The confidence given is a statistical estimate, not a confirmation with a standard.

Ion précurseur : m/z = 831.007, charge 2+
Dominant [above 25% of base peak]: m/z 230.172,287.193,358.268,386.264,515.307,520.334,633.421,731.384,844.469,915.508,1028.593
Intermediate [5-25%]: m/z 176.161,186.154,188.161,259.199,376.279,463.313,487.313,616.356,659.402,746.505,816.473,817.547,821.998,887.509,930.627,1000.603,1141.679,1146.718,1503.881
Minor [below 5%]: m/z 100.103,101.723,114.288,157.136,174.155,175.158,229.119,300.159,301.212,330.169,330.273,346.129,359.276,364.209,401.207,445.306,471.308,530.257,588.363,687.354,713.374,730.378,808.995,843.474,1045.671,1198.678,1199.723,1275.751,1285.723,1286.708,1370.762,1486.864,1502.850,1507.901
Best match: [TMT6plex]-GVETDLALIGSK[TMT6plex] (99%)
Modified residues: a TMT 6/10/11-plex tag on the N-terminus and a TMT 6/10/11-plex tag on K12; Calculated monoisotopic mass: 1659.9813 Da; Bonds covered: 11 of 11; Precursor neutral mass: 1659.999 Da
What each peak is:
- internal-VE, 229.119
- cleaved tag, 230.172
- a1, 259.199
- b1, 287.193
- internal-DLA, 300.159
- internal-VET, 330.169
- internal-ETD, 346.129
- a2, 358.268
- y1, 376.279
- b2, 386.264
- internal-TDLA, 401.207
- y2-H2O, 445.306
- y2, 463.313
- a3, 487.313
- b3, 515.307
- y3, 520.334
- a4, 588.363
- b4, 616.356
- y4, 633.421
- b5-H2O, 713.374
- b5, 731.384
- y5, 746.505
- a6, 816.473
- y6, 817.547
- parent-H2O^2, 821.998
- b6, 844.469
- a7, 887.509
- b7, 915.508
- y7, 930.627
- a8, 1000.603
- b8, 1028.593
- b9, 1141.679
- y10, 1275.751
- b11, 1285.723

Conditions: Proteolysis was carried out with trypsin. Tandem mass spectra were obtained by HCD.